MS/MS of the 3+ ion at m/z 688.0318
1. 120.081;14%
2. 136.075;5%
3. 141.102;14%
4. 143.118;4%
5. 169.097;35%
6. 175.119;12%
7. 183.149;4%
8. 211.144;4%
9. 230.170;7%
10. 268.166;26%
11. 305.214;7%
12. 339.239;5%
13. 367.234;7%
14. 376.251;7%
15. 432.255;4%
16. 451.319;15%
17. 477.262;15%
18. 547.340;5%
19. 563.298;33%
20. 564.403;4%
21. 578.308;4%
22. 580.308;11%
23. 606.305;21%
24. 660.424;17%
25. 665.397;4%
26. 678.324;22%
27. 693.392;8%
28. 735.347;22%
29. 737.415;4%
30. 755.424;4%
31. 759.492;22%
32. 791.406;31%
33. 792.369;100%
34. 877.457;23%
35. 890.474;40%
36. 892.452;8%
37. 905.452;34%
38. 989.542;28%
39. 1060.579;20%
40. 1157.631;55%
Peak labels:
175.119 y1 +R
432.255 y4 +SGL
563.298 y5 +M
678.324 y6 +D
791.406 y7 +I
890.474 y8 +V
989.542 y9 +V
1060.579 y10 +A
1157.631 y11 +P
477.262 b2 +(+304.21)-GD
606.305 b3 +E
735.347 b4 +E
792.369 b5 +G
905.452 b6 +I
578.308 a3
877.457 a6
141.102 int. PA-CO
169.097 int. PA
183.149 int. IP-CO
211.144 int. IP
268.166 int. GIP
367.234 int. PAVV
305.214 whole tag
Best match: (+304.21)-GDEEGIPAVVIDMSGLR (prob. 99%)
Mods: a TMTpro tag on the N-terminus; Elemental formula: C82[13C]7H149N21[15N]2O30S; Calculated mass: 2061.0737 Da; Explained intensity: 80%; Cleavages seen: 13 of 16; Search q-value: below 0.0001; Protein's organism: Mus musculus; Order taken from the database: G1-D2, S14-L16

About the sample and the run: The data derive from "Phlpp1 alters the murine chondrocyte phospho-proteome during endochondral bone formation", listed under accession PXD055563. The sample originates from Mus musculus. Recorded for this sample: material: chondrocytes; extract: total protein (unenriched); fraction: 09. Cleavage enzyme: trypsin. Mass spectrometer used: Orbitrap Fusion Lumos.